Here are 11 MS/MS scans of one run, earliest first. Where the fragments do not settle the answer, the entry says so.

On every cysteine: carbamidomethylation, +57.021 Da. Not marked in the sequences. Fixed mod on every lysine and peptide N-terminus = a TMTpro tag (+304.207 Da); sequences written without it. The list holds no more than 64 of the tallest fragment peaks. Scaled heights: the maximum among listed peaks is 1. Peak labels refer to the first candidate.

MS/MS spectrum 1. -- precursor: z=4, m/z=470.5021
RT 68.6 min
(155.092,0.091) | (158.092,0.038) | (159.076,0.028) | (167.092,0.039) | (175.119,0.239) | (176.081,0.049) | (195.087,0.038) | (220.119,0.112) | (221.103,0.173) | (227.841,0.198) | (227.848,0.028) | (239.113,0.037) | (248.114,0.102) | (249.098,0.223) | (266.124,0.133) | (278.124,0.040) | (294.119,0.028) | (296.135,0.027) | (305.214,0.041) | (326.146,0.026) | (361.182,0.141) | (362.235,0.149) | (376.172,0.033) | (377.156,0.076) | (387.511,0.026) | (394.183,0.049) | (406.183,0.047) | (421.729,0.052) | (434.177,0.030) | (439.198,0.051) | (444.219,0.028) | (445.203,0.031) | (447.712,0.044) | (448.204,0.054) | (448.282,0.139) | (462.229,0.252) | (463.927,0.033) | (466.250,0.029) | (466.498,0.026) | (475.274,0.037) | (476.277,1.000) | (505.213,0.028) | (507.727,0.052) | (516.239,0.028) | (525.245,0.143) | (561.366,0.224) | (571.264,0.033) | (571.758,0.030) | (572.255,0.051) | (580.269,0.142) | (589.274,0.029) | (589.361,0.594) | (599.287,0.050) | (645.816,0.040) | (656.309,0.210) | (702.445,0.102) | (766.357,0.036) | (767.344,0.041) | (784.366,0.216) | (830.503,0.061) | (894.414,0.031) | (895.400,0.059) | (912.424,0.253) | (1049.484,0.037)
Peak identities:
m/z 175.119: y(1)
m/z 361.182: y(3)
m/z 462.229: y(4)
m/z 599.287: y(5)
m/z 656.309: y(6)
m/z 784.366: y(7)
m/z 912.424: y(8)
m/z 1049.484: y(9)
m/z 525.245: y(9)^2
m/z 589.274: y(10)^2
m/z 645.816: y(11)^2
m/z 362.235: b(1)
m/z 476.277: b(2)
m/z 589.361: b(3)
m/z 702.445: b(4)
m/z 830.503: b(5)
m/z 158.092: y(1)-NH3
m/z 444.219: y(4)-H2O
m/z 445.203: y(4)-NH3
m/z 766.357: y(7)-H2O
m/z 767.344: y(7)-NH3
m/z 894.414: y(8)-H2O
m/z 895.400: y(8)-NH3
m/z 447.712: y(8)-H2O^2
m/z 448.204: y(8)-NH3^2
m/z 516.239: y(9)-H2O^2
m/z 580.269: y(10)-H2O^2
m/z 475.274: b(6)-H2O^2
m/z 448.282: a(2)
m/z 561.366: a(3)
m/z 159.076: internal TG
m/z 167.092: internal GH-CO
m/z 195.087: internal GH
m/z 221.103: internal HT-H2O
m/z 239.113: internal HT
m/z 266.124: internal QH
m/z 278.124: internal GHT-H2O
m/z 296.135: internal GHT
m/z 394.183: internal QHQ
m/z 305.214: cleaved tag
Proposed peptides: {"GNLIQHQQGHTGER": 0.99}
Modifications: only the fixed ones

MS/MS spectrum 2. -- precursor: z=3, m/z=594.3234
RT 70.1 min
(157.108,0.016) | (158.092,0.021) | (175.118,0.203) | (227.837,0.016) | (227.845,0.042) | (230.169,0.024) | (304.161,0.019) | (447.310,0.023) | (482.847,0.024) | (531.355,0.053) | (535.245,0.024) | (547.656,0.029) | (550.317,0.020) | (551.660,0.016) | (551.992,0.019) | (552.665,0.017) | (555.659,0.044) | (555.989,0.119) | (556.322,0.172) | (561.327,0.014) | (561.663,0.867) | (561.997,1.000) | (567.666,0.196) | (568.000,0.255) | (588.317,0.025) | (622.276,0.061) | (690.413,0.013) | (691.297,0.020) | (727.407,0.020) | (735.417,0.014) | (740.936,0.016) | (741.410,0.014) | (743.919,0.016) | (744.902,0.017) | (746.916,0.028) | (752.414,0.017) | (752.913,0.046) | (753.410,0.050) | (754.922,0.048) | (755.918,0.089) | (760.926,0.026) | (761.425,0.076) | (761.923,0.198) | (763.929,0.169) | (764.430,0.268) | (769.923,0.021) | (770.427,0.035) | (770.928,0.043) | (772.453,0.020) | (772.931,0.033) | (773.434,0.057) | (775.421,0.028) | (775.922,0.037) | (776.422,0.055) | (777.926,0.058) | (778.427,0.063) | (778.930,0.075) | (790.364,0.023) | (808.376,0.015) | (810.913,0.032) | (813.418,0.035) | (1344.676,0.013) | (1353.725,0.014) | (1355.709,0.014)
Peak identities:
m/z 175.118: y(1)
m/z 304.161: y(2)
m/z 535.245: y(5)
m/z 622.276: y(6)
m/z 447.310: b(2)^2
m/z 157.108: y(1)-H2O
m/z 158.092: y(1)-NH3
m/z 691.297: y(7)-H3PO4
m/z 790.364: y(8)-H3PO4
m/z 531.355: b(4)-H3PO4^2
m/z 690.413: b(8)-H3PO4^2
m/z 561.663: precursor-H3PO4^3
m/z 588.317: precursor-H2O^3
m/z 561.997: precursor-H3PO4^3 iso1
Proposed peptides: {"KRVS(ph)SGSSER": 0.99}
Modifications: phosphorylation on S4 | Source protein: Cytokine-like nuclear factor N-PAC (GLYR1, Q49A26) | Species: Homo sapiens

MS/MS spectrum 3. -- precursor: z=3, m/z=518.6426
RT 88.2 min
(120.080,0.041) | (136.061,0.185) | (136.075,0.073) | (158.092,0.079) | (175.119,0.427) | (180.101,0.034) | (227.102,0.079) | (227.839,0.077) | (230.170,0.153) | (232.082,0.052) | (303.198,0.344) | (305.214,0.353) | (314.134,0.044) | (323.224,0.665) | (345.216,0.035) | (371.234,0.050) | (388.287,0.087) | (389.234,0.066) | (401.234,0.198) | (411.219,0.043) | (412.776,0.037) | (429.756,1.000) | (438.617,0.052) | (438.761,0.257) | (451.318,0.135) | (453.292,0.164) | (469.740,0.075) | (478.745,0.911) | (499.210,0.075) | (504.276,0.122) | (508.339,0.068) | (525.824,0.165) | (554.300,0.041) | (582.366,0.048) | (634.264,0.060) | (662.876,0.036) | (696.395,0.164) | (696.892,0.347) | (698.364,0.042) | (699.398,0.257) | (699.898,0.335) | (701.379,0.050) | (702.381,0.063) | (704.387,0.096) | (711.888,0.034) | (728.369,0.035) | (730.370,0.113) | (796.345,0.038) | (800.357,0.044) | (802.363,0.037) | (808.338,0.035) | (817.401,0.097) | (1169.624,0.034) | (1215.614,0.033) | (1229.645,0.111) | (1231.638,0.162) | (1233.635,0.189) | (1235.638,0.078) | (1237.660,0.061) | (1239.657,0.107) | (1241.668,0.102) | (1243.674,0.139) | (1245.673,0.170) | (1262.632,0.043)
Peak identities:
m/z 175.119: y(1)
m/z 504.276: y(4)
m/z 730.370: y(6)
m/z 817.401: y(7)
m/z 412.776: b(2)^2
m/z 525.824: b(4)^2
m/z 582.366: b(5)^2
m/z 158.092: y(1)-NH3
m/z 305.214: cleaved tag
Proposed peptides: {"KSPEISER": 0.90}
Modifications: only the fixed ones | Source protein: Lysine-specific demethylase 3A (KDM3A, Q9Y4C1) | Species: Homo sapiens

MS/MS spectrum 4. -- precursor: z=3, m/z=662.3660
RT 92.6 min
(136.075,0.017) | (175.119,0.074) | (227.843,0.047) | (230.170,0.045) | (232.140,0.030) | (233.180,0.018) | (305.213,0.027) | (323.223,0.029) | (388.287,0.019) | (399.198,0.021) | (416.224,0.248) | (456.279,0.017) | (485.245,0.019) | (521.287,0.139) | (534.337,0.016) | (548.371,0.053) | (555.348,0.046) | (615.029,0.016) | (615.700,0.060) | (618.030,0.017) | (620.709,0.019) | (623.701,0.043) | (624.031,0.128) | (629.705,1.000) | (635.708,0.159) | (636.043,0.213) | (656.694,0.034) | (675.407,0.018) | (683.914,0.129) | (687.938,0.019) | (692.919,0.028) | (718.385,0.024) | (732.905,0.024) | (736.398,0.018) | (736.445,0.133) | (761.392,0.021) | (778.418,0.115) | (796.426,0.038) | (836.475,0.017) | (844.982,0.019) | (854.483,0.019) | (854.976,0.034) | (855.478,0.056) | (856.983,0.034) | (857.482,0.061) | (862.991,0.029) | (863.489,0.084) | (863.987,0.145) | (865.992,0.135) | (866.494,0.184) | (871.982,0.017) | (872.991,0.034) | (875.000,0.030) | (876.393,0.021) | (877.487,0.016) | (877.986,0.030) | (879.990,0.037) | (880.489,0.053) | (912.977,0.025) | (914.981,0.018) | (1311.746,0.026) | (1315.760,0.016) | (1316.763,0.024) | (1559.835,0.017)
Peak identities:
m/z 175.119: y(1)
m/z 232.140: y(2)
m/z 416.224: y(4)
m/z 876.393: y(8)
m/z 732.905: y(10)^2
m/z 521.287: b(2)
m/z 555.348: b(4)^2
m/z 399.198: y(4)-NH3
m/z 485.245: y(5)-H3PO4
m/z 778.418: y(8)-H3PO4
m/z 683.914: y(10)-H3PO4^2
m/z 736.445: b(8)-H3PO4^2
m/z 629.705: precursor-H3PO4^3
m/z 656.694: precursor-NH3^3
m/z 305.213: cleaved tag
Proposed peptides: {"TDKRPPVS(ph)PSGR": 0.99}
Modifications: phosphorylation on S8 | Source protein: Ankyrin-2 (ANK2, Q01484) | Species: Homo sapiens

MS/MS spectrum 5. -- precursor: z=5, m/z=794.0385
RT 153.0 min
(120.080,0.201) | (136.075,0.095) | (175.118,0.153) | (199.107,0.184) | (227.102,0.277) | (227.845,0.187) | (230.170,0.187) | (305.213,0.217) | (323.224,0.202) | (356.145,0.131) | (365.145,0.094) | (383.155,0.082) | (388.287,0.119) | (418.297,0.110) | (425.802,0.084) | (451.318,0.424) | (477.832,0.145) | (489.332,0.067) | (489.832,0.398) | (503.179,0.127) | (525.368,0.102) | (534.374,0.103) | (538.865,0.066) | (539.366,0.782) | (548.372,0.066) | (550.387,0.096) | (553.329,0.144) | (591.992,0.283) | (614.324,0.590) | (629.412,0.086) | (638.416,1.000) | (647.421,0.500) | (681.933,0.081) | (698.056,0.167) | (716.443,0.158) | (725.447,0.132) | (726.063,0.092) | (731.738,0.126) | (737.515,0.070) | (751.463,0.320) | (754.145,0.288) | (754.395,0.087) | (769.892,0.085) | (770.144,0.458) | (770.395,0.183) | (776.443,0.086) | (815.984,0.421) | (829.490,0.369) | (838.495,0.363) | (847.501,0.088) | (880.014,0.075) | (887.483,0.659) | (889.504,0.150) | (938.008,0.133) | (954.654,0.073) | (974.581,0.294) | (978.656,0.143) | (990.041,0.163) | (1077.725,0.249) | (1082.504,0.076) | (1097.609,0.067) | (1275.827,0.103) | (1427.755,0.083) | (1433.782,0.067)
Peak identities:
m/z 451.318: y(1)
m/z 954.654: y(3)
m/z 477.832: y(3)^2
m/z 534.374: y(4)^2
m/z 647.421: y(6)^2
m/z 887.483: y(10)^2
m/z 591.992: y(10)^3
m/z 938.008: y(11)^2
m/z 737.515: b(1)
m/z 425.802: b(2)^2
m/z 978.656: b(3)
m/z 489.832: b(3)^2
m/z 1077.725: b(4)
m/z 539.366: b(4)^2
m/z 1275.827: b(6)
m/z 638.416: b(6)^2
m/z 751.463: b(8)^2
m/z 815.984: b(9)^2
m/z 889.504: b(10)^2
m/z 990.041: b(12)^2
m/z 681.933: y(7)-H3PO4^2
m/z 725.447: y(8)-H3PO4^2
m/z 838.495: y(10)-H3PO4^2
m/z 629.412: b(6)-H2O^2
m/z 199.107: internal PT
m/z 227.102: internal PE
m/z 356.145: internal PEE
m/z 503.179: internal PEEM(ox)
m/z 305.213: cleaved tag
Proposed peptides: {"KLQVPTPEEM(ox)SNLTPESS(ph)PELAKK": 0.95}
Modifications: oxidation on M10 and phosphorylation on S18 | Source protein: Serine/threonine-protein kinase BRSK2 (BRSK2, Q8IWQ3) | Species: Homo sapiens

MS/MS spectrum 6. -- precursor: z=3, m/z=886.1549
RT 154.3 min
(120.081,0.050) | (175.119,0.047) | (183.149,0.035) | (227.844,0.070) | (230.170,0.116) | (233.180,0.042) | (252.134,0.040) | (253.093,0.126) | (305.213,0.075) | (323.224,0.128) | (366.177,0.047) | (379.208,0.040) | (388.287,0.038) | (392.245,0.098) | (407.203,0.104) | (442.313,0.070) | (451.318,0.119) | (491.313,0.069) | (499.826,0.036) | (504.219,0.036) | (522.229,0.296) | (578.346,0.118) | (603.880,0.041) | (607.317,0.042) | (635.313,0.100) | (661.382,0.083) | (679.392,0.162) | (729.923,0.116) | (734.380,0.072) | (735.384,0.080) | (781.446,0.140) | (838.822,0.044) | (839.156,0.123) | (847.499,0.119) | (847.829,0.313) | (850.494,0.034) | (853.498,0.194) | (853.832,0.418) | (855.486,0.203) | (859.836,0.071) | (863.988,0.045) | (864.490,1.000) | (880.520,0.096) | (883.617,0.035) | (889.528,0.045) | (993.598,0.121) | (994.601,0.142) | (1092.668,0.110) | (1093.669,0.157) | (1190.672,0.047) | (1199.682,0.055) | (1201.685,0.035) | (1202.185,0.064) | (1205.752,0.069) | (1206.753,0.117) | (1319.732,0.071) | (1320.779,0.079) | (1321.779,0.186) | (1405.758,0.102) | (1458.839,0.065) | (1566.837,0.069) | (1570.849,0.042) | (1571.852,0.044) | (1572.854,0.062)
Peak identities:
m/z 451.318: y(1)
m/z 883.617: y(2)
m/z 442.313: y(2)^2
m/z 499.826: y(3)^2
m/z 392.245: b(1)
m/z 491.313: b(2)
m/z 578.346: b(3)
m/z 679.392: b(4)
m/z 889.528: b(6)
m/z 1319.732: b(10)
m/z 661.382: b(4)-H2O
m/z 853.498: precursor-H3PO4^3
m/z 305.213: cleaved tag
m/z 853.832: precursor-H3PO4^3 iso1
Proposed peptides: {"SVSTPLTTLDATS(ph)DKK": 0.70, "SVSTPLTTLDAT(ph)SDKK": 0.25}
Source protein: Glutamine and serine-rich protein 1 (QSER1, Q2KHR3) | Species: Homo sapiens

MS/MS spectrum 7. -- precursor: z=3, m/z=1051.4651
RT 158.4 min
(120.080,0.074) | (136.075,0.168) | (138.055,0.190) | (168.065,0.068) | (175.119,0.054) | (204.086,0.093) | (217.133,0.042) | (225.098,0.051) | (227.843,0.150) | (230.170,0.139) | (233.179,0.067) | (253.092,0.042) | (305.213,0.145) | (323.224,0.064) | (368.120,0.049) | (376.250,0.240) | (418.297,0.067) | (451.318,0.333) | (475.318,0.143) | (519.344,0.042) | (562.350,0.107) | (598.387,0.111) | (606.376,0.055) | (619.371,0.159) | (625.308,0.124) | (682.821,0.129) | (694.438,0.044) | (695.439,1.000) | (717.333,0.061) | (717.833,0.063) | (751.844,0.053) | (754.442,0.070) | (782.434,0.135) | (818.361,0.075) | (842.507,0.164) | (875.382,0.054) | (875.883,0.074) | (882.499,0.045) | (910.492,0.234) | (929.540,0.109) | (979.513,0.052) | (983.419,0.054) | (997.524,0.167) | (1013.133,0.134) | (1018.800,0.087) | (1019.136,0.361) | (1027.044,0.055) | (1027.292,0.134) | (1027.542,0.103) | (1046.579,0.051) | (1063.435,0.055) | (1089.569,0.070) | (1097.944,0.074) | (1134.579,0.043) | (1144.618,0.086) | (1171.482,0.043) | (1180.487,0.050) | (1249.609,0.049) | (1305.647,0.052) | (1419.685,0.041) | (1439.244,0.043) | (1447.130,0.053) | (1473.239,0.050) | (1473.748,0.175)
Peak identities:
m/z 451.318: y(1)
m/z 598.387: y(2)
m/z 695.439: y(3)
m/z 842.507: y(4)
m/z 929.540: y(5)
m/z 1089.569: y(6)
m/z 1305.647: y(8)
m/z 1419.685: y(9)
m/z 376.250: b(1)
m/z 475.318: b(2)
m/z 562.350: b(3)
m/z 619.371: b(4)
m/z 782.434: b(5)
m/z 910.492: b(6)
m/z 997.524: b(7)
m/z 1134.579: b(8)
m/z 1249.609: b(9)
m/z 625.308: b(9)^2
m/z 682.821: b(10)^2
m/z 979.513: b(7)-H2O
m/z 717.333: b(11)-H3PO4^2
m/z 818.361: b(13)-H3PO4^2
m/z 875.382: b(14)-H3PO4^2
m/z 983.419: b(16)-H3PO4^2
m/z 1063.435: b(17)-H3PO4^2
m/z 1180.487: b(19)-H3PO4^2
m/z 754.442: a(5)
m/z 882.499: a(6)
m/z 1018.800: precursor-H3PO4^3
m/z 225.098: internal SH
m/z 253.092: internal HD
m/z 368.120: internal HDD
m/z 120.080: immonium F
m/z 136.075: immonium Y
m/z 305.213: cleaved tag
m/z 717.833: b(11)-H3PO4^2 iso1
m/z 875.883: b(14)-H3PO4^2 iso1
Proposed peptides: {"AVSGYQSHDDS(ph)SDNSECSFPFK": 0.90, "AVSGYQSHDDSS(ph)DNSECSFPFK": 0.10}
Modifications: phosphorylation on S11 | Source protein: Zinc finger MYM-type protein 2 (ZMYM2, Q9UBW7) | Species: Homo sapiens

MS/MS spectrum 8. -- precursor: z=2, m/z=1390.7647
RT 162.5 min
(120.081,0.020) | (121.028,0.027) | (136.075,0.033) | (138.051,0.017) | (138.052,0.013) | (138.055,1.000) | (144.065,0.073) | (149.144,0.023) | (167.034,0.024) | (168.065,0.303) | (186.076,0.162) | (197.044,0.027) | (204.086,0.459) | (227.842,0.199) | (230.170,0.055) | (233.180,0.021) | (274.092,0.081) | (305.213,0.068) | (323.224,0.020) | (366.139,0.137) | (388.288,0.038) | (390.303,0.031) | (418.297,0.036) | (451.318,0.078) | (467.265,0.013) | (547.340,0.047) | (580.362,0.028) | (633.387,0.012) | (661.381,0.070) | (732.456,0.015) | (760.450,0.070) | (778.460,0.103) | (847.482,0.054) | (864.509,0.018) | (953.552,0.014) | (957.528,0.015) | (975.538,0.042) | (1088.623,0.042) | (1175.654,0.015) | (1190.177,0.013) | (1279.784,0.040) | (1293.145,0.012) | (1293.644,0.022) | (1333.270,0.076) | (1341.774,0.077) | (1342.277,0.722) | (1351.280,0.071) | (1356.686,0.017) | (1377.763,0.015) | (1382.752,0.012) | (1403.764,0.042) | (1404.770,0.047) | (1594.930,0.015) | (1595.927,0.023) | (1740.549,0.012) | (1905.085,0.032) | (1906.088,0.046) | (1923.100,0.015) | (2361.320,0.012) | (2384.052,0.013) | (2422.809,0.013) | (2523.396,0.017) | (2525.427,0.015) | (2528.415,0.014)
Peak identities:
m/z 451.318: y(1)
m/z 580.362: y(2)
m/z 778.460: y(4)
m/z 1377.763: y(6)
m/z 418.297: b(1)
m/z 547.340: b(2)
m/z 661.381: b(3)
m/z 760.450: b(4)
m/z 847.482: b(5)
m/z 975.538: b(6)
m/z 1088.623: b(7)
m/z 1175.654: b(8)
m/z 1403.764: b(10)
m/z 1279.784: y(6)-H3PO4
m/z 1594.930: y(9)-H3PO4
m/z 1923.100: y(12)-H3PO4
m/z 957.528: b(6)-H2O
m/z 1905.085: b(12)-H3PO4
m/z 390.303: a(1)
m/z 633.387: a(3)
m/z 732.456: a(4)
m/z 1341.774: precursor-H3PO4^2
m/z 305.213: cleaved tag
m/z 1404.770: b(10) iso1
m/z 1595.927: y(9)-H3PO4 iso1
m/z 1906.088: b(12)-H3PO4 iso1
Proposed peptides: {"LENVSQLSLDKS(ph)PTEK": 0.99}
Modifications: phosphorylation on S12 | Source protein: Poly(ADP-ribose) glycohydrolase (PARG, Q86W56) | Species: Homo sapiens

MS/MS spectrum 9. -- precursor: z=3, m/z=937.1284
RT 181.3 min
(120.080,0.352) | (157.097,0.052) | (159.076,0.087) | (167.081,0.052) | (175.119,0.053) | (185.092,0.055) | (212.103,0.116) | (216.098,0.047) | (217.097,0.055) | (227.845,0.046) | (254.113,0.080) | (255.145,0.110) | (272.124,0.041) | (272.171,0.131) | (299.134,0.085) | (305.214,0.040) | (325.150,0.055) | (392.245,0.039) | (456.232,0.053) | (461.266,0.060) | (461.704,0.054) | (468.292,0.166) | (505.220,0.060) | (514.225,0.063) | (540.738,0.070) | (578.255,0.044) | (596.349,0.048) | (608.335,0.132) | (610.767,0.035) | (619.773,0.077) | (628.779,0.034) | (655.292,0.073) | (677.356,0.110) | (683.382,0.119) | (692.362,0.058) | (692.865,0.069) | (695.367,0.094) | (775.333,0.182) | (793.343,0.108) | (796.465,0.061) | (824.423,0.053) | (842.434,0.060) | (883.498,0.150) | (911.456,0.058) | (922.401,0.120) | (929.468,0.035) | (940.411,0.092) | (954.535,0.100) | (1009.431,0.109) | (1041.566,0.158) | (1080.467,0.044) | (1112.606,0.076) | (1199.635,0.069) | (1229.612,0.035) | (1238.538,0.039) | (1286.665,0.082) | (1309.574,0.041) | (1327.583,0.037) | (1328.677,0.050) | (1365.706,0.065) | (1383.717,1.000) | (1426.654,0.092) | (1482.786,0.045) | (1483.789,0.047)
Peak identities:
m/z 175.119: y(1)
m/z 272.171: y(2)
m/z 468.292: y(4)
m/z 596.349: y(5)
m/z 683.382: y(6)
m/z 796.465: y(7)
m/z 883.498: y(8)
m/z 954.535: y(9)
m/z 1041.566: y(10)
m/z 1112.606: y(11)
m/z 1199.635: y(12)
m/z 1286.665: y(13)
m/z 1383.717: y(14)
m/z 692.362: y(14)^2
m/z 1482.786: y(15)
m/z 392.245: b(1)
m/z 793.343: b(4)
m/z 940.411: b(5)
m/z 1327.583: b(10)
m/z 1426.654: b(11)
m/z 255.145: y(2)-NH3
m/z 1365.706: y(14)-H2O
m/z 461.266: b(2)-H3PO4
m/z 608.335: b(3)-H3PO4
m/z 695.367: b(4)-H3PO4
m/z 775.333: b(4)-H2O
m/z 842.434: b(5)-H3PO4
m/z 922.401: b(5)-H2O
m/z 929.468: b(6)-H3PO4
m/z 1009.431: b(6)-H2O
m/z 1080.467: b(7)-H2O
m/z 1238.538: b(9)-H2O
m/z 1229.612: b(10)-H3PO4
m/z 1309.574: b(10)-H2O
m/z 1328.677: b(11)-H3PO4
m/z 157.097: internal PS-CO
m/z 159.076: internal SA
m/z 167.081: internal PS-H2O
m/z 185.092: internal PS
m/z 216.098: internal SQ
m/z 254.113: internal PSS-H2O
m/z 272.124: internal PSS
m/z 120.080: immonium F
m/z 305.214: cleaved tag
m/z 692.865: y(14)^2 iso1
m/z 1483.789: y(15) iso1
Proposed peptides: {"SS(ph)FSFSAGTAVPSSASASLSQPVPR": 0.95}
Modifications: phosphorylation on S2 | Source protein: Lysine-specific demethylase RSBN1L (RSBN1L, Q6PCB5) | Species: Homo sapiens

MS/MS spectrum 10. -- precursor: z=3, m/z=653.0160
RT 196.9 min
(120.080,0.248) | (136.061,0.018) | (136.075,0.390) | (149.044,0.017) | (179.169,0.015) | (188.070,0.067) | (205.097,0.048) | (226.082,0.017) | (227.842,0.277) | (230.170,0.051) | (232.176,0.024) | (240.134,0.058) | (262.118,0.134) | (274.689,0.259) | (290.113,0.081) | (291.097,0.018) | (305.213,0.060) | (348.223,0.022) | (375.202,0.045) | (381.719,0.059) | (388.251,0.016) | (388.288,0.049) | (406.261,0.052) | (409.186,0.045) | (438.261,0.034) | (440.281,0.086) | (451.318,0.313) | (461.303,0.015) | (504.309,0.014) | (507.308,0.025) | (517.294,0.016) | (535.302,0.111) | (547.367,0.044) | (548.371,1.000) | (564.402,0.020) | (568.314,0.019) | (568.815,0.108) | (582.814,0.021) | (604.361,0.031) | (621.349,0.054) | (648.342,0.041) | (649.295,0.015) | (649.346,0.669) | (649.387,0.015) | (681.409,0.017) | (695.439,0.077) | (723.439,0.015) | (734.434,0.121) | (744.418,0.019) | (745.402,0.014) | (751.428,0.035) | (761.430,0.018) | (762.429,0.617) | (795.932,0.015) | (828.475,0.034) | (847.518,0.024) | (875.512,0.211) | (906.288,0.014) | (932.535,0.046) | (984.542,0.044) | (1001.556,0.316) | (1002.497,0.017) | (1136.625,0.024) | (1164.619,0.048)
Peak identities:
m/z 451.318: y(1)
m/z 548.371: y(2)
m/z 274.689: y(2)^2
m/z 695.439: y(3)
m/z 348.223: y(3)^2
m/z 406.261: b(1)
m/z 535.302: b(2)
m/z 649.346: b(3)
m/z 762.429: b(4)
m/z 875.512: b(5)
m/z 932.535: b(6)
m/z 984.542: y(6)-H3PO4
m/z 517.294: b(2)-H2O
m/z 744.418: b(4)-H2O
m/z 745.402: b(4)-NH3
m/z 1001.556: b(7)-H3PO4
m/z 1164.619: b(8)-H3PO4
m/z 507.308: a(2)
m/z 621.349: a(3)
m/z 734.434: a(4)
m/z 847.518: a(5)
m/z 120.080: immonium F
m/z 136.075: immonium Y
m/z 305.213: cleaved tag
Proposed peptides: {"TENLLGS(ph)YFPK": 0.99}
Modifications: phosphorylation on S7 | Source protein: Proteasome activator complex subunit 1 (PSME1, Q06323) | Species: Homo sapiens

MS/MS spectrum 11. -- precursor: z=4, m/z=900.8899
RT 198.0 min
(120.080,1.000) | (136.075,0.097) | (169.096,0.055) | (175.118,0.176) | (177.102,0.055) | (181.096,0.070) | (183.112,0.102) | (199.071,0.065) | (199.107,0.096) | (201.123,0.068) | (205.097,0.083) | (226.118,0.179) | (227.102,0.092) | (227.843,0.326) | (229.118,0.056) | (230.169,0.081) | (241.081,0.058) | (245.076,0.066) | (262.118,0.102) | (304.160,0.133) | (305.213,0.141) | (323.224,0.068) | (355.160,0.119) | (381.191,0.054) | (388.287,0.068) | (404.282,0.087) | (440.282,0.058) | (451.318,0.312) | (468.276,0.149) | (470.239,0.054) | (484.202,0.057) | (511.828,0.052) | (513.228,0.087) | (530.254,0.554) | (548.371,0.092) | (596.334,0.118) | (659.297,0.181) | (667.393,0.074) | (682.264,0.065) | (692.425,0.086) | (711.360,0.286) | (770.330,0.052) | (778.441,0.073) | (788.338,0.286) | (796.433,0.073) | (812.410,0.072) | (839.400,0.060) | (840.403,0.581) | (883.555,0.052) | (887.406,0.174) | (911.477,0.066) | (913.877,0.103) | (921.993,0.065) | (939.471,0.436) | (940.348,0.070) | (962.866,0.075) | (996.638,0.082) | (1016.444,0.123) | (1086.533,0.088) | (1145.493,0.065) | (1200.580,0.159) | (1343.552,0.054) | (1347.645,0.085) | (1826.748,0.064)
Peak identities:
m/z 175.118: y(1)
m/z 304.160: y(2)
m/z 530.254: y(4)
m/z 659.297: y(5)
m/z 788.338: y(6)
m/z 887.406: y(7)
m/z 1016.444: y(8)
m/z 1145.493: y(9)
m/z 962.866: y(15)^2
m/z 468.276: b(1)
m/z 596.334: b(2)
m/z 711.360: b(3)
m/z 840.403: b(4)
m/z 939.471: b(5)
m/z 1086.533: b(6)
m/z 1200.580: b(8)
m/z 1347.645: b(9)
m/z 513.228: y(4)-NH3
m/z 770.330: y(6)-H2O
m/z 1343.552: y(11)-H3PO4
m/z 1826.748: y(15)-H3PO4
m/z 913.877: y(15)-H3PO4^2
m/z 440.282: a(1)
m/z 812.410: a(4)
m/z 911.477: a(5)
m/z 177.102: internal FG-CO
m/z 183.112: internal VT-H2O
m/z 199.107: internal EP-CO
m/z 201.123: internal VT
m/z 205.097: internal FG
m/z 226.118: internal PQ
m/z 227.102: internal EP
m/z 229.118: internal EV
m/z 245.076: internal DE
m/z 262.118: internal FGG
m/z 355.160: internal EPQ
m/z 484.202: internal EPQE
m/z 120.080: immonium F
m/z 136.075: immonium Y
m/z 305.213: cleaved tag
Proposed peptides: {"YQDEVFGGFVTEPQEES(ph)EEEVEEPEER": 0.99}
Modifications: phosphorylation on S17 | Source protein: Ras GTPase-activating protein-binding protein 1 (G3BP1, Q13283) | Species: Homo sapiens

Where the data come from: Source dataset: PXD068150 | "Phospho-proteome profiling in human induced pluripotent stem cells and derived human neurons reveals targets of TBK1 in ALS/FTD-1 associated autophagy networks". Sample organism: Homo sapiens. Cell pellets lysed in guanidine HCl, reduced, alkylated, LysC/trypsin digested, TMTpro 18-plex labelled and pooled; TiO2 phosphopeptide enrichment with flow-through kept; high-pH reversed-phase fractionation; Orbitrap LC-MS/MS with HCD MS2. The sample: method: TMTpro 18-plex, Orbitrap HCD MS2. The enzyme used for digestion was trypsin. Fragmentation technique: HCD.